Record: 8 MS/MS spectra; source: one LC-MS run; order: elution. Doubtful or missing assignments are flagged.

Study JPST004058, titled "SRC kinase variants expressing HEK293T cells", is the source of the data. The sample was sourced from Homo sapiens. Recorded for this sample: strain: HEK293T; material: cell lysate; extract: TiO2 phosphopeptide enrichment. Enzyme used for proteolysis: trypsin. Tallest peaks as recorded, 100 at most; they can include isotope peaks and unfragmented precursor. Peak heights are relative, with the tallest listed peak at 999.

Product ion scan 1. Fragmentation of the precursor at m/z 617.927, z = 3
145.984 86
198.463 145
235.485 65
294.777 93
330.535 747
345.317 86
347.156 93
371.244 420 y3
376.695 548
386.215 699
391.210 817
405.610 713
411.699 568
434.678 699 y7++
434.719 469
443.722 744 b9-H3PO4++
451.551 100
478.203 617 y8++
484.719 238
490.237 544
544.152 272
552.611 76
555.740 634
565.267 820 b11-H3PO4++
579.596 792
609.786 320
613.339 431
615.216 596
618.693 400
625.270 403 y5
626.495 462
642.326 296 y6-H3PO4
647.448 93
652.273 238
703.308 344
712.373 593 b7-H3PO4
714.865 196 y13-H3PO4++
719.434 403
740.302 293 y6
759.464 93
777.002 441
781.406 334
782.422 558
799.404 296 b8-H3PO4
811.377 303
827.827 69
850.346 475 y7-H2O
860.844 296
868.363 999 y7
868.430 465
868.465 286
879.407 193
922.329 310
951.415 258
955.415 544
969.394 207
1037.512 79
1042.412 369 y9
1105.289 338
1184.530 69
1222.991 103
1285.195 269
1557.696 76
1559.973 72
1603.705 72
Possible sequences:
1. S[+79.9663]SARLSQSSQDSS[+79.9663]PVR	65%
2. S[+79.9663]SARLSQSSQDS[+79.9663]SPVR	10%
3. SS[+79.9663]ARLSQSSQDSS[+79.9663]PVR	10%
Positional isomers that this scan does not fully resolve.
Species: Homo sapiens

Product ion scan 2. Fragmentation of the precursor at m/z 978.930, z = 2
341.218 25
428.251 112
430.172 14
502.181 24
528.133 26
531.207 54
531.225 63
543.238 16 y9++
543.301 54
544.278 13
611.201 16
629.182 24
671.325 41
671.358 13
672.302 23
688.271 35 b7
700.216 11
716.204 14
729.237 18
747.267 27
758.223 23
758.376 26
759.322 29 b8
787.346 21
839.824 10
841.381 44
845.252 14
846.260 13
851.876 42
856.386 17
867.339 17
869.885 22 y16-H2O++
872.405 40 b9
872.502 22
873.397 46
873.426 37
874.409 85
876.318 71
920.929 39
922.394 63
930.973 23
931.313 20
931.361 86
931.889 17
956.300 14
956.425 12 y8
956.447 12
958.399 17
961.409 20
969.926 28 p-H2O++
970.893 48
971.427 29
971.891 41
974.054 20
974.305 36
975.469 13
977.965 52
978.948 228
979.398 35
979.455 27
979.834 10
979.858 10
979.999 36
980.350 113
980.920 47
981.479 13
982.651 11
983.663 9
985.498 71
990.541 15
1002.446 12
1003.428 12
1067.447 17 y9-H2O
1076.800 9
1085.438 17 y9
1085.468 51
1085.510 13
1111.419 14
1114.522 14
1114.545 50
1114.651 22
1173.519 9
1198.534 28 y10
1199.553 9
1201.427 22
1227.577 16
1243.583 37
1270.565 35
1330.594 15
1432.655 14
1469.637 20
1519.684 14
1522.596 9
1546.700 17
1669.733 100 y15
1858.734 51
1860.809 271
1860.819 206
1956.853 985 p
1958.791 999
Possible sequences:
1. AESPESSAIESTQST[+79.9663]PQK	40%
2. AESPESSAIESTQS[+79.9663]TPQK	25%
3. AESPESSAIES[+79.9663]TQSTPQK	15%
4. AESPESSAIEST[+79.9663]QSTPQK	10%
Positional isomers that this scan does not fully resolve.
Species: Homo sapiens

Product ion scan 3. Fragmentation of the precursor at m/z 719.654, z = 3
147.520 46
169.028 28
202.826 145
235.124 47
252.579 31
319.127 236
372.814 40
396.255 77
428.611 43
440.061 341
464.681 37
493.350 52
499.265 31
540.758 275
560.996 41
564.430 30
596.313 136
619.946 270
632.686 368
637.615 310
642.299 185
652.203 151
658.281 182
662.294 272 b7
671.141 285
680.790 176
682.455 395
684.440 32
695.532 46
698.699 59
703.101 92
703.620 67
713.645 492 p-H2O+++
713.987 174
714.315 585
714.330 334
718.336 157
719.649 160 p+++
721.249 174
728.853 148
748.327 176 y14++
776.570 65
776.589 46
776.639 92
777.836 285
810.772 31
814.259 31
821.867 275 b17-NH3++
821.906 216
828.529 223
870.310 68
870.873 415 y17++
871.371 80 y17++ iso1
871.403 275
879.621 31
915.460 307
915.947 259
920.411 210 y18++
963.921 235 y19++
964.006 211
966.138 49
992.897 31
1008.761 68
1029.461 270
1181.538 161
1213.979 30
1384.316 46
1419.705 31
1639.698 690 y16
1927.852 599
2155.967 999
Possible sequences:
1. TESVTSGPMSPEGSPSKS[+79.9663]PSK	40%
2. TESVTSGPMS[+79.9663]PEGSPSKSPSK	15%
3. TESVTSGPMSPEGS[+79.9663]PSKSPSK	15%
4. TESVTSGPMSPEGSPSKSPS[+79.9663]K	15%
Positional isomers that this scan does not fully resolve.
Species: Homo sapiens

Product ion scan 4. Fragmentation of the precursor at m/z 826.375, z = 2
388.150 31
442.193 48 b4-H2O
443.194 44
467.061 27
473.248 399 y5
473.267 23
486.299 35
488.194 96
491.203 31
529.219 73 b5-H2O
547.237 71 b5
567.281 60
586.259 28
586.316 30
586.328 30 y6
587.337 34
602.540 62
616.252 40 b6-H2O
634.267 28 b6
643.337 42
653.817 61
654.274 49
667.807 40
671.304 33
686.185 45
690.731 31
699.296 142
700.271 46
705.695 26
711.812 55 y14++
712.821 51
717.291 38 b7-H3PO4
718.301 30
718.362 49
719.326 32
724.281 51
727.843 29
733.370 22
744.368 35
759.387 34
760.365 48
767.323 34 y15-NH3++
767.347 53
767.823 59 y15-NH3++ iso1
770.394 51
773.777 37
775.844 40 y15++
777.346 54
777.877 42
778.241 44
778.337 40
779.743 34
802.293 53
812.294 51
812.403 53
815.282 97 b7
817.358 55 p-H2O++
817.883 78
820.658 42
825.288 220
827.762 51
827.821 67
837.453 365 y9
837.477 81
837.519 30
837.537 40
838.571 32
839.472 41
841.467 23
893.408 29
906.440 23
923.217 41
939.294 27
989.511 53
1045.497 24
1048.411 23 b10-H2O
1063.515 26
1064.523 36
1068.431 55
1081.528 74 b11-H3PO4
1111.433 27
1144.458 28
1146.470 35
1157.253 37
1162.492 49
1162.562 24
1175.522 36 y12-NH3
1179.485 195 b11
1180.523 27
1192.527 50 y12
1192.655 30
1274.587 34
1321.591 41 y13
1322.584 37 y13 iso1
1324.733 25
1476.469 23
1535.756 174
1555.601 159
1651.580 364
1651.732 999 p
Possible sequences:
1. TQTESST[+79.9663]PPGIPGGSR	85%
2. TQTESS[+79.9663]TPPGIPGGSR	15%
Positional isomers that this scan does not fully resolve.
Mods: phosphorylation on T7
Formula: C64H107N20O29P
Calculated mass: 1650.7250 Da
Explained intensity: 42%

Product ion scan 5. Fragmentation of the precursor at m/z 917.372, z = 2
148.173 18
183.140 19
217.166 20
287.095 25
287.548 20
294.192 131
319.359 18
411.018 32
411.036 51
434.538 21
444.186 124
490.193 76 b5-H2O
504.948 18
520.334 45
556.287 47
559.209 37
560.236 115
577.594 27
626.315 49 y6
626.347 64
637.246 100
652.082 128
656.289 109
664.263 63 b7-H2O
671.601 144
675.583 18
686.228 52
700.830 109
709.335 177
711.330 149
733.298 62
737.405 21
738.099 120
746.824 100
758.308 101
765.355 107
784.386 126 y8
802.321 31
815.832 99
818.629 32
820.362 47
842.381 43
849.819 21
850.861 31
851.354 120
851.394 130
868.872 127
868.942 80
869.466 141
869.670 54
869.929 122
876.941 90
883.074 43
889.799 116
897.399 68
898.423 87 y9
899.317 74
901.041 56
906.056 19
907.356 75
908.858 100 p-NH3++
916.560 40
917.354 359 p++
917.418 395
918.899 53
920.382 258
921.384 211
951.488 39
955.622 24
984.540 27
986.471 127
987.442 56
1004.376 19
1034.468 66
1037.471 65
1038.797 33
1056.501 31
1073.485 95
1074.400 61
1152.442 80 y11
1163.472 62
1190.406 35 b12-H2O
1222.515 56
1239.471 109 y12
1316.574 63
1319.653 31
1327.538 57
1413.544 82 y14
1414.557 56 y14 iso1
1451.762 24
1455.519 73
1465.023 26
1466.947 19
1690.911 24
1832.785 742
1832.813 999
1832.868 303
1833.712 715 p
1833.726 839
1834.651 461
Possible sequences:
1. GFDTSSSS[+79.9663]SNSAASSSFK	45%
2. GFDTSSSSS[+79.9663]NSAASSSFK	35%
3. GFDTSSS[+79.9663]SSNSAASSSFK	5%
Positional isomers that this scan does not fully resolve.
Species: Homo sapiens

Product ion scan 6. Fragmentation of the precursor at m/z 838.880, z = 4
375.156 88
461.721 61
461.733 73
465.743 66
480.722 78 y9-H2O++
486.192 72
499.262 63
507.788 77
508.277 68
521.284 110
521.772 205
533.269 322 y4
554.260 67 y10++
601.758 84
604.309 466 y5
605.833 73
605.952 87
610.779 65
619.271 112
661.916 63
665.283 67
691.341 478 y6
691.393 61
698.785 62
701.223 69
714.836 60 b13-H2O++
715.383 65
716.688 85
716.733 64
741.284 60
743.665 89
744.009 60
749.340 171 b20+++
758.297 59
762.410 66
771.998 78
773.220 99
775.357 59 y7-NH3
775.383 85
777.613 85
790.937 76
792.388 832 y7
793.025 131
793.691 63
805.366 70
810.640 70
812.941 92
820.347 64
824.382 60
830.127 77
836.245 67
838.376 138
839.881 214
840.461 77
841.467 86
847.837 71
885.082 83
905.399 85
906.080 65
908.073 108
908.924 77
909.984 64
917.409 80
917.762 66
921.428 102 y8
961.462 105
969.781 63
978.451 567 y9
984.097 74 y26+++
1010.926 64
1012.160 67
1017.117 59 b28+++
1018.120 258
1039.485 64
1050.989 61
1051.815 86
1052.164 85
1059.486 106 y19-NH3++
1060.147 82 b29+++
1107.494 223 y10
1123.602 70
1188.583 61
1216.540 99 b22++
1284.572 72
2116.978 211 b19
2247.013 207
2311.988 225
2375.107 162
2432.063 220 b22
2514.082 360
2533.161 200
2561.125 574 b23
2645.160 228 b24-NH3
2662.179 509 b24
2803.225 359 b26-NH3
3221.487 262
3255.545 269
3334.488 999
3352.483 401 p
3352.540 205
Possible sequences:
1. SDSIRPALNS[+79.9663]PVERPSSDQEEGETSAQTER	65%
2. S[+79.9663]DSIRPALNSPVERPSSDQEEGETSAQTER	20%
3. SDS[+79.9663]IRPALNSPVERPSSDQEEGETSAQTER	5%
Positional isomers that this scan does not fully resolve.
Species: Homo sapiens

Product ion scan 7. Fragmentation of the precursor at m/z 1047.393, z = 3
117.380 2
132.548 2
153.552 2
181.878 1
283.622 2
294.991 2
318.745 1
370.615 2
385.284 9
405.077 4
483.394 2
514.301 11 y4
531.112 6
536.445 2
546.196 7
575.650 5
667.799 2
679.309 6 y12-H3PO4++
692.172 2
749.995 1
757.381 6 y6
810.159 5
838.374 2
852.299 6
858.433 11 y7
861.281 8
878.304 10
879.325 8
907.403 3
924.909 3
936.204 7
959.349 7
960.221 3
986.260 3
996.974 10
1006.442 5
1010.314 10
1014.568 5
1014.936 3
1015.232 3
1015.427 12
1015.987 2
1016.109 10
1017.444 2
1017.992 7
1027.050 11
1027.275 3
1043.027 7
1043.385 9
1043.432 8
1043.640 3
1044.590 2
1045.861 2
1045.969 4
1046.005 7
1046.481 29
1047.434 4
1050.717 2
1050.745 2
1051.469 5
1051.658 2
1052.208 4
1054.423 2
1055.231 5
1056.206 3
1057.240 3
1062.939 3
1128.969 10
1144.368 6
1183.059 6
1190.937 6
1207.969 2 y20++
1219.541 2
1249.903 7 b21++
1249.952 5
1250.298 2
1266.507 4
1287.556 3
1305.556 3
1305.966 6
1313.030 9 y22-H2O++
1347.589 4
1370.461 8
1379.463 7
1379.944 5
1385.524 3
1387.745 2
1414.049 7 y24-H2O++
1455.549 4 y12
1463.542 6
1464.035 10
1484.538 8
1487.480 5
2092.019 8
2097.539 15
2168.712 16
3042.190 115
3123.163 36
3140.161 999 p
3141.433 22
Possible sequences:
1. S[+79.9663]QSDLDDQHDYDSVAS[+79.9663]DEDTDQEPLR	10%
2. SQS[+79.9663]DLDDQHDYDSVAS[+79.9663]DEDTDQEPLR	10%
3. SQSDLDDQHDY[+79.9663]DSVAS[+79.9663]DEDTDQEPLR	5%
4. S[+79.9663]QSDLDDQHDYDS[+79.9663]VASDEDTDQEPLR	5%
Positional isomers that this scan does not fully resolve.

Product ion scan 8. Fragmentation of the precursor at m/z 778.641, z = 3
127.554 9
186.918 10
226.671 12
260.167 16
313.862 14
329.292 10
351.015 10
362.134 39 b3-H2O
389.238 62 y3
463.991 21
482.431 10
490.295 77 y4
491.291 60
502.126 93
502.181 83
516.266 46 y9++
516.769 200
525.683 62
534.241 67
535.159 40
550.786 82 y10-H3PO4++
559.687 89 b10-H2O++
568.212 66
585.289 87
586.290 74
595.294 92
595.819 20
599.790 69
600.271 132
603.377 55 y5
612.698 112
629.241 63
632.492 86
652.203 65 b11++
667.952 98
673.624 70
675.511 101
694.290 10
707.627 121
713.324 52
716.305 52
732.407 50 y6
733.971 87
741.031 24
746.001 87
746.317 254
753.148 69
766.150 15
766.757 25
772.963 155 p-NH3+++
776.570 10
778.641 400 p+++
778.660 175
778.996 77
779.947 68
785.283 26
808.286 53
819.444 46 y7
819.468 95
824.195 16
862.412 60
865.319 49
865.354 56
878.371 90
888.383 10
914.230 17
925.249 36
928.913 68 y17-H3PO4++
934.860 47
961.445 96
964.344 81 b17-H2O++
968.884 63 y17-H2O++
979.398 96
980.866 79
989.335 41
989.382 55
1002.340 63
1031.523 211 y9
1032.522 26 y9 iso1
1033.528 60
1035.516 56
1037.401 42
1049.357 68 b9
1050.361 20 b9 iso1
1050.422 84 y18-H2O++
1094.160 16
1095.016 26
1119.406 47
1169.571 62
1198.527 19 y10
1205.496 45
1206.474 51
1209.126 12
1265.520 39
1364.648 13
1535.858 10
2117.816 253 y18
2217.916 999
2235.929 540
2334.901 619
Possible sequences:
1. DTYS[+79.9663]DRSGSSS[+79.9663]PDSEITELK	40%
2. DTYSDRS[+79.9663]GSSS[+79.9663]PDSEITELK	20%
3. DTYSDRSGS[+79.9663]SS[+79.9663]PDSEITELK	15%
4. DT[+79.9663]YSDRSGSSS[+79.9663]PDSEITELK	5%
Positional isomers that this scan does not fully resolve.
Species: Homo sapiens